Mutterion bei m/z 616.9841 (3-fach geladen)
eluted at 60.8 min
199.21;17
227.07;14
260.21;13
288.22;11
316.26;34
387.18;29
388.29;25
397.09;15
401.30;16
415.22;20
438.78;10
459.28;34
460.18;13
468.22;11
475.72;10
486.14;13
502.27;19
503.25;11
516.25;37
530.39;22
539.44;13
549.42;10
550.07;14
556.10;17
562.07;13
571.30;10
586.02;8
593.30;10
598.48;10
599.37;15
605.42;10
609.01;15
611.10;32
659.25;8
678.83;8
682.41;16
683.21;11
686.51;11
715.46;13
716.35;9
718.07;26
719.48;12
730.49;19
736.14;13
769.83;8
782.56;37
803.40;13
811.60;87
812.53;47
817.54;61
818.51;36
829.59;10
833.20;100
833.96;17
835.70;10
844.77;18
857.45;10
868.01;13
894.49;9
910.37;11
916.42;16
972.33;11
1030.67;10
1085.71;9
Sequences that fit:
* ALTEADGDFDKAVDLLR [very high]
Monoisotopic mass: 1847.9265 Da
Precursor error: +2.1 ppm
Organism: Cutibacterium granulosum
Fragment matches:
  288.22 y2
  387.18 b8^2 or a4
  401.30 y3
  415.22 b4
  468.22 b5-H2O
  486.14 b5
  516.25 y4
  611.10 p-H2O^3
  682.41 y12^2
  686.51 y6
  718.07 y13^2
  782.56 y14^2
  833.20 y15^2

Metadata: The sample was sourced from Cutibacterium granulosum DSM 20700. Digestion of the proteins employed trypsin. Recorded with CID fragmentation (instrument: Orbitrap Fusion Lumos). Fragments were measured at unit resolution, so match them within 0.5 m/z.